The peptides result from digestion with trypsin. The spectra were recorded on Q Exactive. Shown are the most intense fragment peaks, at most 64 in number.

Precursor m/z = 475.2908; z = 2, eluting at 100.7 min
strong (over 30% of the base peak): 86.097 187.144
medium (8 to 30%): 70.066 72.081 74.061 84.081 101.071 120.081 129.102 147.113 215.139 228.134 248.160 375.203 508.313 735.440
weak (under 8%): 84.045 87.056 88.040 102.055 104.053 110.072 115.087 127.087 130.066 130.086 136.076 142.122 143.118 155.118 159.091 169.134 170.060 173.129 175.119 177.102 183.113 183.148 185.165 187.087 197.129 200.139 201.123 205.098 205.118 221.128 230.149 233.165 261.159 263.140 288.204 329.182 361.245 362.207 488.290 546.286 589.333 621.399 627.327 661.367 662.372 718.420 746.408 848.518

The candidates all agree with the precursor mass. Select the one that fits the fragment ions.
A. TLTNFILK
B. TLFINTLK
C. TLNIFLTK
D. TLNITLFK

Final answer: C, TLNIFLTK.

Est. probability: 99%
Fragment matches: 74.061 a1, 84.081 Imm-K-NH3, 86.097 Imm-L/I, 87.056 Imm-N, 120.081 Imm-F, 129.102 y1-H2O, 130.086 y1-NH3, 147.113 y1, 187.144 a2, 197.129 b2-H2O, 200.139 int(LN-CO), 215.139 b2, 228.134 int(LN), 230.149 y2-H2O, 233.165 int(IF-CO), 248.160 y2, 261.159 int(IF), 329.182 b3, 361.245 y3, 362.207 int(FLT), 375.203 int(NIF), 488.290 int(LNIF), 508.313 y4, 589.333 b5, 621.399 y5, 718.420 y6-NH3, 735.440 y6, 848.518 y7